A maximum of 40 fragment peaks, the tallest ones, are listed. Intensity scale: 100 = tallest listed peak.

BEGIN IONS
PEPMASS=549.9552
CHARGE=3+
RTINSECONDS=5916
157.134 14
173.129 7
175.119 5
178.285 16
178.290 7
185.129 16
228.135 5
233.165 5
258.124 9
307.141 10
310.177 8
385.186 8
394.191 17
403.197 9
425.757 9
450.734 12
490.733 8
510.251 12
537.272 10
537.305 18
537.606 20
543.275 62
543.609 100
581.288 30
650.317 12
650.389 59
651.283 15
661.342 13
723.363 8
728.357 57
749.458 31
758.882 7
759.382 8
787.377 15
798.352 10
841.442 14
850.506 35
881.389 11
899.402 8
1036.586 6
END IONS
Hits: {"LAMDYGFTVLNLYK": 0.99}
Error: +3.6 ppm
Intensity explained: 36%
Backbone bonds with an ion: 7 of 13
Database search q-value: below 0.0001
Assignments: 310.177 -> y2; 537.305 -> y4; 650.389 -> y5; 749.458 -> y6; 850.506 -> y7; 425.757 -> y7^2+; 185.129 -> b2; 651.283 -> b6; 798.352 -> b7; 899.402 -> b8; 1036.586 -> y9-H2O; 723.363 -> y12-H2O^2+; 758.882 -> y13-H2O^2+; 881.389 -> b8-H2O; 157.134 -> a2; 759.382 -> y13-H2O^2+ 13C

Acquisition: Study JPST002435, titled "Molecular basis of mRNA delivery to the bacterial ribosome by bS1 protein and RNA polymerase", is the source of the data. The material is from Escherichia coli. Experimental condition: fraction: peptide SEC fraction 10. The digest was prepared with trypsin. Mass spectrometer: Orbitrap Fusion Lumos. Fragmentation method: HCD.